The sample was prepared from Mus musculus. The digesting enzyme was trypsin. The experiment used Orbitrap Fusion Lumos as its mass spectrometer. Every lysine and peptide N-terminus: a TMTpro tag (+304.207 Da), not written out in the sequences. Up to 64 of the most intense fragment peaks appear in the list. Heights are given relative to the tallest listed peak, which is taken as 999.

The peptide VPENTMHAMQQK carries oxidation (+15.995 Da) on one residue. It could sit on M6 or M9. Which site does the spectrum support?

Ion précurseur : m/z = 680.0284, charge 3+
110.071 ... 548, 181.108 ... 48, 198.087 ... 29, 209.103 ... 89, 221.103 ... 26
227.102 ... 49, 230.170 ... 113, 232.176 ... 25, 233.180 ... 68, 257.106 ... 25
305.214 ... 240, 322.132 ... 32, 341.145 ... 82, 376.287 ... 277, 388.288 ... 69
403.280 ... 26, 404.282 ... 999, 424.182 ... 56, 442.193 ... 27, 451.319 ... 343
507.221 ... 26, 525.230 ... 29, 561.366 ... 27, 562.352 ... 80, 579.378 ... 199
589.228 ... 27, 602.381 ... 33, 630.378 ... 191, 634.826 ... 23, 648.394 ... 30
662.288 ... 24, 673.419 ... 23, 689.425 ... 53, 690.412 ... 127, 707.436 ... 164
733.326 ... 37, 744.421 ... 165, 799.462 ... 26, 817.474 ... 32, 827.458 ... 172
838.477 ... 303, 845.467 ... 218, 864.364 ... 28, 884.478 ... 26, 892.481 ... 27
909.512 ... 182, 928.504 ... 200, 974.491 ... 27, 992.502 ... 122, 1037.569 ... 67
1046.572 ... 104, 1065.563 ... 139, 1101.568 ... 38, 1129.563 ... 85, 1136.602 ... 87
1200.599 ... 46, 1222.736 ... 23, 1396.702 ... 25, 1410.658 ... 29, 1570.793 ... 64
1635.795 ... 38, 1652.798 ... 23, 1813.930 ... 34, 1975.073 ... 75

Judged by y(4) at 838.477, y(5) at 909.512 and b(6) at 992.502, the fit is to M6 and not to M9. M6 bears the modification, and the peptide is VPENTM[Oxidation]HAMQQK.

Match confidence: confident
Fragment ions: imm H at 110.071; internal HA-28 at 181.108; internal HA at 209.103; internal PE at 227.102; intact tag at 305.214; internal PEN at 341.145; a(1) at 376.287; b(1) at 404.282; internal PENT at 442.193; y(1) at 451.319; y(2)-18 at 561.366; y(2)-17 at 562.352; y(2) at 579.378; internal PENTM[Oxidation] at 589.228; a(3) at 602.381; b(3) at 630.378; y(3)-18 at 689.425; y(3)-17 at 690.412; y(3) at 707.436; b(4) at 744.421; a(5) at 817.474; b(5)-18 at 827.458; y(4) at 838.477; b(5) at 845.467; y(5)-17 at 892.481; y(5) at 909.512; b(6)-64 at 928.504; b(6)-18 at 974.491; b(6) at 992.502; y(6) at 1046.572; b(7)-64 at 1065.563; a(7) at 1101.568; b(7) at 1129.563; b(8)-64 at 1136.602; b(8) at 1200.599; y(11)-64 at 1570.793